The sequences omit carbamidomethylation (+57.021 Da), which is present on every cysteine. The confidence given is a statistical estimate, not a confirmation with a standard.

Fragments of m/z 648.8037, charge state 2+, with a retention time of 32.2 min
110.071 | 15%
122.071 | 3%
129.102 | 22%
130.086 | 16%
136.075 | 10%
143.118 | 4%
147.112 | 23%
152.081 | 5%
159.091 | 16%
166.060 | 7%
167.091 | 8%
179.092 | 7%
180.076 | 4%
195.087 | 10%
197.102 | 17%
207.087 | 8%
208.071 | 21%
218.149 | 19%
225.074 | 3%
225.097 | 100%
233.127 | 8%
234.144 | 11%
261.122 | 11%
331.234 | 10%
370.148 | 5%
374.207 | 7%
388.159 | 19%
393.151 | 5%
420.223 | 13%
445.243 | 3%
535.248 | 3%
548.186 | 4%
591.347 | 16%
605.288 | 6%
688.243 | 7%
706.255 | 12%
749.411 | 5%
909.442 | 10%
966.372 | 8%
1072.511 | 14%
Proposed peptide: SHYCGTPYLAK
Estimated probability: 99%
PTMs: only the fixed ones; Calculated mass: 1295.5969 Da; Precursor mass error: -3.1 ppm; From protein: Vacuolar protein sorting-associated protein 1 (DASC09_013730, A0AAV5QIS5); Position in protein: 286-296; Precursor neutral mass: 1295.593 Da; Stretches of unproven order: G5-T6, P7-Y8
What each peak is:
immonium H: 110.071
y1-18: 129.102
y1-17: 130.086
immonium Y: 136.075
y1: 147.112
a2: 197.102
b2-18: 207.087
y2: 218.149
b2: 225.097
internal PY-28: 233.127
internal PY: 261.122
y3: 331.234
b3-18: 370.148
internal PYL: 374.207
b3: 388.159
b7-18(2+): 393.151
internal PYLA: 445.243
b4: 548.186
y5: 591.347
y10(2+): 605.288
b6-18: 688.243
b6: 706.255
y7: 749.411
y8: 909.442
b8: 966.372
y9: 1072.511

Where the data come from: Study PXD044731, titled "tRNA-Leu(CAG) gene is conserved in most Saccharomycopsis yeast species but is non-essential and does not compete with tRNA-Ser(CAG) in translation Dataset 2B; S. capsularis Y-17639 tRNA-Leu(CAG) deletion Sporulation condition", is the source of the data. The sample material stems from Saccharomycopsis capsularis. The study asks whether the conserved tRNA-Leu(CAG) gene in Saccharomycopsis yeasts, which translate CUG as serine, contributes to translation, particularly during sporulation. This dataset covers a tRNA-Leu(CAG) deletion strain of S. capsularis grown under sporulation conditions, analysed by shotgun proteomics to check how CUG codons are translated. The sample: strain: NRRL Y-17639; genotype: tRNA-Leu(CAG) deletion; material: cells; treatment: sporulation condition; medium: YM agar; time: 24 days at 25 °C. Digestion: trypsin. Fragmentation by HCD; spectra measured on Q Exactive.